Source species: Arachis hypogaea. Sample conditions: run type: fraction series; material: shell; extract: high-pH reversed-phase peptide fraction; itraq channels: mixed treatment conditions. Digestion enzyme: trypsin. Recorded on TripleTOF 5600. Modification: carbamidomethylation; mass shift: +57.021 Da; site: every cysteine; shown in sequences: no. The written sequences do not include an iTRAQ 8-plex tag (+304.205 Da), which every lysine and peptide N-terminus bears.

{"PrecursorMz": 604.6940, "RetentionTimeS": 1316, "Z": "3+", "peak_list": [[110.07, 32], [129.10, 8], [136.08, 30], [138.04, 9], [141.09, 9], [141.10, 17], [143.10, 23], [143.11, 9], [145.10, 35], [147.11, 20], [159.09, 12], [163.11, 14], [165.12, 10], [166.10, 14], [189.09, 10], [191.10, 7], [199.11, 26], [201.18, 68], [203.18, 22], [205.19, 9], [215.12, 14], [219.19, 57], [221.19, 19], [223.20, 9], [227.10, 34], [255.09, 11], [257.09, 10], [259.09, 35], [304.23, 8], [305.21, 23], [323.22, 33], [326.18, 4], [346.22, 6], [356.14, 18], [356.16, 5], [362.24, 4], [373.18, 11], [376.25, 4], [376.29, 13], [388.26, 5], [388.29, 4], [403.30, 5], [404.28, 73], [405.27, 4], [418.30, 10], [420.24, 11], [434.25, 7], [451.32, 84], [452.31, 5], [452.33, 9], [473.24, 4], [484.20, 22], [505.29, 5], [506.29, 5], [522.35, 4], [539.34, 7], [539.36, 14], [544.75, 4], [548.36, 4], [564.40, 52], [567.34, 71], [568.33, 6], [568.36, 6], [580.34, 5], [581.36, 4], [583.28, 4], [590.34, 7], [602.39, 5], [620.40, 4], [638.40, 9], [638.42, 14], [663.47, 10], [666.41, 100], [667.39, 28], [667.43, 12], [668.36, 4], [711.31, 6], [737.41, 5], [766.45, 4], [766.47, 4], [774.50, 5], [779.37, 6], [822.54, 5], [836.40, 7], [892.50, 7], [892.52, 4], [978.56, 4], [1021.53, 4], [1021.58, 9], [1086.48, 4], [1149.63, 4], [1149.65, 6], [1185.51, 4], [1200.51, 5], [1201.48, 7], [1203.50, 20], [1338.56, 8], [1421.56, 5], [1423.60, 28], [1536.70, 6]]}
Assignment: VYVPEEQVLK, high
Modified residues: only the fixed ones
Molecular formula: C70[13C]14H138N18[15N]2O23
Monoisotopic mass: 1811.0654 Da
Error: -2.9 ppm
Cleavages seen: 8 of 9
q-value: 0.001
Precursor neutral mass: 1811.060 Da
Peak labels:
imm Y	136.08
whole tag	305.21
int PEE	356.14
a1	376.29
b1	404.28
y1	451.32
int PEEQ	484.20
a2	539.36
y2	564.40
b2	567.34
a3	638.42
y3	663.47
b3	666.41
y4-NH3	774.50
b5	892.50
b6	1021.53
b7	1149.63